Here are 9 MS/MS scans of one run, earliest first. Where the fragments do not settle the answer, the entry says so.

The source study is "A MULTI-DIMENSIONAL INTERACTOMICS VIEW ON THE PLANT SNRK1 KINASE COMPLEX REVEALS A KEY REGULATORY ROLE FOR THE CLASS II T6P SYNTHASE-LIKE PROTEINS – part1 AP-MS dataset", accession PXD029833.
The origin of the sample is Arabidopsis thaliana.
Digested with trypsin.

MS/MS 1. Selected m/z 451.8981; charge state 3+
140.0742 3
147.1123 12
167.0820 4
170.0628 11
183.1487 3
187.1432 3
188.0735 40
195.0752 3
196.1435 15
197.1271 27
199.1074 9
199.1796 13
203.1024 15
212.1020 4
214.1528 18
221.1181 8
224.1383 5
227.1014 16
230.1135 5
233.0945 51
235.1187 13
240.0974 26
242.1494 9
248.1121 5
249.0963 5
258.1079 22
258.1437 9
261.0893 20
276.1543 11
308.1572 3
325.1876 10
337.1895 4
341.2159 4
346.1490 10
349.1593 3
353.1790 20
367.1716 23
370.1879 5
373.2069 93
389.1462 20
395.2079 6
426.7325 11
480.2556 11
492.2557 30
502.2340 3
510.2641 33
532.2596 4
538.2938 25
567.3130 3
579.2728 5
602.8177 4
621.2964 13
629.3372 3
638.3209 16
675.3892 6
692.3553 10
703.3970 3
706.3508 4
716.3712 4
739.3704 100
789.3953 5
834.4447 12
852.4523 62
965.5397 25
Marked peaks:
147.1123  y1 +K
276.1543  y2 +E
373.2069  y3 +P
510.2641  y4 +H
638.3209  y5 +Q
739.3704  y6 +T
370.1879  y6++
852.4523  y7 +L
426.7325  y7++
965.5397  y8 +L
261.0893  b2 +ME
389.1462  b3 +Q
502.2340  b4 +L
716.3712  b6 +LT
258.1437  y2-H2O
492.2557  y4-H2O
621.2964  y5-NH3
834.4447  y7-H2O
538.2938  y9-H2O++
602.8177  y10-H2O++
233.0945  a2
199.1074  int PE-CO
212.1020  int TQ-H2O
214.1528  int QL-CO
227.1014  int PE
230.1135  int TQ
235.1187  int HP
240.0974  int EQ-H2O
242.1494  int QL
258.1079  int EQ
349.1593  int TQH-H2O
367.1716  int TQH
480.2556  int LTQH
Shortlist:
1. MEQLLTQHPEK, 99%
Termini: one end was not made by the enzyme
Order not fixed by the main ion series: M1-E2

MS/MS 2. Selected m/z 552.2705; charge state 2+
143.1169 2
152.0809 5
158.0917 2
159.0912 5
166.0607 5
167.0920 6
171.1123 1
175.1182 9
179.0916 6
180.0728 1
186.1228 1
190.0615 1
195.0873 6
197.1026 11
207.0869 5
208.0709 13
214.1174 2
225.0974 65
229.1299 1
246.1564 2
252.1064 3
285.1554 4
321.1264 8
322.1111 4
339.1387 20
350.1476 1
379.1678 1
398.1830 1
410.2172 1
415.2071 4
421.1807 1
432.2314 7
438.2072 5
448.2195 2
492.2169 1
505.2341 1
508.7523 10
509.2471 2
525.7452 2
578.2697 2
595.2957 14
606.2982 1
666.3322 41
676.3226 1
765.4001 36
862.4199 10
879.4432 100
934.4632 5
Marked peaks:
175.1182  y1 +R
246.1564  y2 +A
432.2314  y3 +W
595.2957  y4 +Y
666.3322  y5 +A
765.4001  y6 +V
879.4432  y7 +N
508.7523  y8++ +H
225.0974  b2 +SH
339.1387  b3 +N
438.2072  b4 +V
509.2471  b5 +A
158.0917  y1-NH3
229.1299  y2-NH3
415.2071  y3-NH3
578.2697  y4-NH3
862.4199  y7-NH3
207.0869  b2-H2O
321.1264  b3-H2O
322.1111  b3-NH3
421.1807  b4-NH3
492.2169  b5-NH3
197.1026  a2
143.1169  int VA-CO
171.1123  int VA
186.1228  int NV-CO
214.1174  int NV
252.1064  int HN
285.1554  int NVA
350.1476  int YW
448.2195  int NVAY
159.0912  imm. W
Shortlist:
1. SHNVAYWAR, 99%
Termini: one end was not made by the enzyme
Order not fixed by the main ion series: none

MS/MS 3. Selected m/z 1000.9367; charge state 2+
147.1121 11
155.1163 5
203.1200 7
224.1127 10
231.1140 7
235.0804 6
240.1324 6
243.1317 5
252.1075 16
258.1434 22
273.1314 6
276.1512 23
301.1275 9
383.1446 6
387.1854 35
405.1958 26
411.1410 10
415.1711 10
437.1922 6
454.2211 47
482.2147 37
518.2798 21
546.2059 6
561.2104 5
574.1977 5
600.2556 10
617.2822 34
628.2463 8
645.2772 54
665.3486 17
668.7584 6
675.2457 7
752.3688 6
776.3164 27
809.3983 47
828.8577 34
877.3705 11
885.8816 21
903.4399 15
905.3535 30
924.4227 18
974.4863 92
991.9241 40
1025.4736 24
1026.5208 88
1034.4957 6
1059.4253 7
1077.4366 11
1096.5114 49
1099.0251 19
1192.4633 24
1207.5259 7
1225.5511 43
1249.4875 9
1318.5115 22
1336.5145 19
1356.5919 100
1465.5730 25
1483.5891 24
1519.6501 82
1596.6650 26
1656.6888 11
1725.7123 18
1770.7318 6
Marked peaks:
147.1121  y1 +K
276.1512  y2 +E
405.1958  y3 +E
518.2798  y4 +I
665.3486  y5 +F
752.3688  y6 +S
809.3983  y7 +G
924.4227  y8 +D
1025.4736  y9 +T
1096.5114  y10 +A
1225.5511  y11 +E
1356.5919  y12 +M
1519.6501  y13 +Y
1656.6888  y14 +H
828.8577  y14++
1770.7318  y15 +N
885.8816  y15++
231.1140  b2 +VM
482.2147  b4 +NH
645.2772  b5 +Y
776.3164  b6 +M
905.3535  b7 +E
1077.4366  b9 +AT
1192.4633  b10 +D
1249.4875  b11 +G
1336.5145  b12 +S
668.7584  b12++
1483.5891  b13 +F
1596.6650  b14 +I
1725.7123  b15 +E
258.1434  y2-H2O
387.1854  y3-H2O
1207.5259  y11-H2O
877.3705  y15-NH3++
628.2463  b5-NH3
1059.4253  b9-H2O
1318.5115  b12-H2O
1465.5730  b13-H2O
203.1200  a2
454.2211  a4
617.2822  a5
991.9241  prec-H2O++
224.1127  int NH-CO
243.1317  int IE
252.1075  int NH
273.1314  int HY-CO
301.1275  int HY
383.1446  int MNH
415.1711  int NHY
546.2059  int MNHY
561.2104  int HYME
Shortlist:
1. VMNHYMEATDGSFIEEK, 99%
Termini: one end was not made by the enzyme
Order not fixed by the main ion series: V1-M2

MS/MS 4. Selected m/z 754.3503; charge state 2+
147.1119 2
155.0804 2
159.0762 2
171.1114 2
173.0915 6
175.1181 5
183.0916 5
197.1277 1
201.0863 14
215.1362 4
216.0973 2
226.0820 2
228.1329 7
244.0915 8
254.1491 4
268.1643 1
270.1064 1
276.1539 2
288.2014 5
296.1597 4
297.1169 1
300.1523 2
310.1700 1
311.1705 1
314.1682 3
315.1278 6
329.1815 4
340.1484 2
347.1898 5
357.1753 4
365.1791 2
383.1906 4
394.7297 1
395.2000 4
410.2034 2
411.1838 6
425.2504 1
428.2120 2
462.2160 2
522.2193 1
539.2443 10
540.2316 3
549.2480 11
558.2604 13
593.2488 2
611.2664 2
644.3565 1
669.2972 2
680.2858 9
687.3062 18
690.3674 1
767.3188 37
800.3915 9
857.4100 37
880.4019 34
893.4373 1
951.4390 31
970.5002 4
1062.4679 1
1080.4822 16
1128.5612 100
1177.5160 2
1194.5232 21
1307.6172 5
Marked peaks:
147.1119  y1 +K
276.1539  y2 +E
347.1898  y3 +A
462.2160  y4 +D
549.2480  y5 +S
680.2858  y6 +M
767.3188  y7 +S
880.4019  y8 +L
951.4390  y9 +A
1080.4822  y10 +E
1194.5232  y11 +N
1307.6172  y12 +L
201.0863  b2 +EA
314.1682  b3 +L
428.2120  b4 +N
329.1815  y3-H2O
1062.4679  y10-H2O
296.1597  b3-H2O
410.2034  b4-H2O
411.1838  b4-NH3
539.2443  b5-H2O
540.2316  b5-NH3
611.2664  b6-NH3
173.0915  a2
216.0973  int NE-CO
226.0820  int NE-H2O
228.1329  int LN
244.0915  int NE
297.1169  int NEA-H2O
315.1278  int NEA
357.1753  int LNE
Shortlist:
1. EALNEALSMSDAEK, 99%
Termini: one end was not made by the enzyme
Order not fixed by the main ion series: E1-A2

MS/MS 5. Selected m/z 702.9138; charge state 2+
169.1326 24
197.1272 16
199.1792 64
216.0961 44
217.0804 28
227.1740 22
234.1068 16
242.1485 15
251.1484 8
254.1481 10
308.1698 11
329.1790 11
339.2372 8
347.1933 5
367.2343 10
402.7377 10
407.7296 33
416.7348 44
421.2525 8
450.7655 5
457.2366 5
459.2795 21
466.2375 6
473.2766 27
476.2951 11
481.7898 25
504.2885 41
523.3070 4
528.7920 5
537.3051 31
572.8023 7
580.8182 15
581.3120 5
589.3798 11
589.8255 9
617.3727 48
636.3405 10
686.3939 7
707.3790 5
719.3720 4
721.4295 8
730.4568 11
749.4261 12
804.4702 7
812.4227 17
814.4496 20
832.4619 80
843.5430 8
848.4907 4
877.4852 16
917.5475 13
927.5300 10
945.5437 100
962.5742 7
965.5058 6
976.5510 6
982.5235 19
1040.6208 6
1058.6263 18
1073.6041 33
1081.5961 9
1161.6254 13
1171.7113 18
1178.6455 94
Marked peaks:
234.1068  y2 +QS
347.1933  y3 +L
812.4227  y7
982.5235  y9 +GI
1081.5961  y10 +V
1178.6455  y11 +P
589.8255  y11++
227.1740  b2 +IL
730.4568  b7
843.5430  b8 +I
1058.6263  b10 +SQ
1171.7113  b11 +L
216.0961  y2-H2O
217.0804  y2-NH3
329.1790  y3-H2O
457.2366  y4-H2O
965.5058  y9-NH3
1161.6254  y11-NH3
580.8182  y11-H2O++
581.3120  y11-NH3++
1040.6208  b10-H2O
199.1792  a2
254.1481  int PVG
308.1698  int GIH
367.2343  int LPVG
421.2525  int GIHI
466.2375  int HISQ
504.2885  int PVGIH
617.3727  int PVGIHI
Shortlist:
1. ILPVGIHISQLQS, 99%
Termini: one end was not made by the enzyme
Order not fixed by the main ion series: G5-I6, S9-Q10, Q12-S13

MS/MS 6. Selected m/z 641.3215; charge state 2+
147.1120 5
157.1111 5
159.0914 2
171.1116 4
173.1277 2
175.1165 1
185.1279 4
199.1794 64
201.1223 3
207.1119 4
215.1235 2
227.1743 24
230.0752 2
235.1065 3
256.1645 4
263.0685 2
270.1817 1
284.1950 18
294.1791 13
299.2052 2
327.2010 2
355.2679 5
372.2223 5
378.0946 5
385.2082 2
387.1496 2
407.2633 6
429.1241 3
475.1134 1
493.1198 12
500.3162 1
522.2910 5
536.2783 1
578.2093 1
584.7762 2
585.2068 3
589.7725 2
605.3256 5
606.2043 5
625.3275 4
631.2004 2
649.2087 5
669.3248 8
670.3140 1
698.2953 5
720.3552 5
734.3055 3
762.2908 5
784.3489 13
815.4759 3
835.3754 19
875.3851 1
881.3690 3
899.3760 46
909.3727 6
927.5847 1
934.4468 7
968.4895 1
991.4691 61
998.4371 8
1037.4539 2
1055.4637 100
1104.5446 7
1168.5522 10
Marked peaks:
147.1120  y1 +K
294.1791  y2 +F
407.2633  y3 +I
522.2910  y4 +D
669.3248  y5 +M(ox)
784.3489  y6 +D
899.3760  y7 +D
998.4371  y8 +V
1055.4637  y9 +G
1168.5522  y10 +L
584.7762  y10++
227.1743  b2 +LL
284.1950  b3 +G
875.3851  b8
605.3256  y5-CH4SO
720.3552  y6-CH4SO
835.3754  y7-CH4SO
881.3690  y7-H2O
934.4468  y8-CH4SO
991.4691  y9-CH4SO
1037.4539  y9-H2O
1104.5446  y10-CH4SO
199.1794  a2
171.1116  int LG
263.0685  int DM(ox)
270.1817  int LGV
378.0946  int DDM(ox)
385.2082  int LGVD
387.1496  int GVDD
493.1198  int DDM(ox)D
Shortlist:
1. LLGVDDM(ox)DIFK, 50%
2. ILGVDDM(ox)DIFK, 50%

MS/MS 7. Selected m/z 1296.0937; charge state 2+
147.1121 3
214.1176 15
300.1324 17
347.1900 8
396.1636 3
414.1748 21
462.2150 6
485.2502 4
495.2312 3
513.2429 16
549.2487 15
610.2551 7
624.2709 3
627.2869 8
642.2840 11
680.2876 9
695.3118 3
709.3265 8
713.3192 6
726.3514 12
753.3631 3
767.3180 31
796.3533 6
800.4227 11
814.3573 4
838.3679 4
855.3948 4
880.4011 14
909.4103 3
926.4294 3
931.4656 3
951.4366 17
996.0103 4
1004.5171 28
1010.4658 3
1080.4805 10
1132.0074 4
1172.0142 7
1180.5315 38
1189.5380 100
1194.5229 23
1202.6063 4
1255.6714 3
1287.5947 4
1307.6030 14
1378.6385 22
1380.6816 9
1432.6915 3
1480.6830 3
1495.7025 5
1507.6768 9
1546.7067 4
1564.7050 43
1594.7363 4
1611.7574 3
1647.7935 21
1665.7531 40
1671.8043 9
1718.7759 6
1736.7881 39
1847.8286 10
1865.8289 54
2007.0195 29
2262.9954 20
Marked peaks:
147.1121  y1 +K
347.1900  y3 +AE
462.2150  y4 +D
549.2487  y5 +S
680.2876  y6 +M
767.3180  y7 +S
880.4011  y8 +L
951.4366  y9 +A
1080.4805  y10 +E
1194.5229  y11 +N
1307.6030  y12 +L
1378.6385  y13 +A
1507.6768  y14 +E
1564.7050  y15 +G
1665.7531  y16 +T
1736.7881  y17 +A
1865.8289  y18 +E
1189.5380  y22++
214.1176  b2 +VN
513.2429  b4 +PW(ox)
627.2869  b5 +N
726.3514  b6 +V
855.3948  b7 +E
926.4294  b8 +A
1546.7067  y15-H2O
1718.7759  y17-H2O
1847.8286  y18-H2O
2262.9954  y21-H2O
1132.0074  y21-H2O++
1180.5315  y22-H2O++
495.2312  b4-H2O
610.2551  b5-NH3
709.3265  b6-NH3
838.3679  b7-NH3
909.4103  b8-NH3
485.2502  a4
300.1324  int PW(ox)
414.1748  int NPW(ox)
642.2840  int PW(ox)NVE
713.3192  int PW(ox)NVEA
Shortlist:
1. VNPW(ox)NVEATGEALNEALSMSDAEK, 75%

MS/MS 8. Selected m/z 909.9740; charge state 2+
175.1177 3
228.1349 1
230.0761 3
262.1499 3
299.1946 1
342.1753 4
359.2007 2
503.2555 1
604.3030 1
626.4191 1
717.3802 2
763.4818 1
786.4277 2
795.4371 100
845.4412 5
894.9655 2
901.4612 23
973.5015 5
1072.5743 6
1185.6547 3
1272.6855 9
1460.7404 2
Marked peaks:
175.1177  y1 +R
262.1499  y2 +S
359.2007  y3 +P
503.2555  y5 +GS
604.3030  y6 +T
717.3802  y7 +L
845.4412  y8 +Q
973.5015  y9 +Q
1072.5743  y10 +V
1185.6547  y11 +I
1272.6855  y12 +S
795.4371  y14++ +FR(me)
230.0761  b2 +ND
1460.7404  b13
342.1753  y3-NH3
786.4277  y14-H2O++
901.4612  prec-NH3++
228.1349  int VQ
Shortlist:
1. NDFR(me)SIVQQLTGSPSR, 90%
Order not fixed by the main ion series: N1-D2, F3-R4, G12-S13

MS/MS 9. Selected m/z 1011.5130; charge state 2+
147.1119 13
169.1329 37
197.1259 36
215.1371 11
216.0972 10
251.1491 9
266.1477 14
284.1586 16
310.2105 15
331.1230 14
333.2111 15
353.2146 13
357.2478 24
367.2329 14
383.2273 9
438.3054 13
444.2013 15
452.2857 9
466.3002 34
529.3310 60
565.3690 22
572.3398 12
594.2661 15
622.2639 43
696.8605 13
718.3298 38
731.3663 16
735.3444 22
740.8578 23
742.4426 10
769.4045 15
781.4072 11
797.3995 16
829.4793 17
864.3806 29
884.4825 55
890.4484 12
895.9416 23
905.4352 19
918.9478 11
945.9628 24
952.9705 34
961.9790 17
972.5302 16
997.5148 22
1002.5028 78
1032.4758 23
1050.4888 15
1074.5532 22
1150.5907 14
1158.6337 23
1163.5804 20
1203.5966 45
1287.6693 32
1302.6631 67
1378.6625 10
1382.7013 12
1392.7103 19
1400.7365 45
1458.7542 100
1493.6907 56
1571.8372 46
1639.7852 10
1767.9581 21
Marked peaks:
147.1119  y1 +K
333.2111  y3 +SV
529.3310  y5 +PV
972.5302  y9
1158.6337  y11 +SV
1287.6693  y12 +E
1400.7365  y13 +L
769.4045  y14++ +H
890.4484  y16++ +ME(-h2o)
622.2639  b5
735.3444  b6 +L
864.3806  b7 +E
1050.4888  b9 +SV
1163.5804  b10 +L
1378.6625  b12 +TN
1493.6907  b13 +D
1032.4758  b9-H2O
215.1371  a2
594.2661  a5
1002.5028  prec-H2O++
266.1477  int PVS-H2O
284.1586  int PVS
331.1230  int TND
383.2273  int PVSV
Shortlist:
1. ELME(-h2o)HLESVLTNDPVSVK, 80%
2. E(-h2o)LMEHLESVLTNDPVSVK, 5%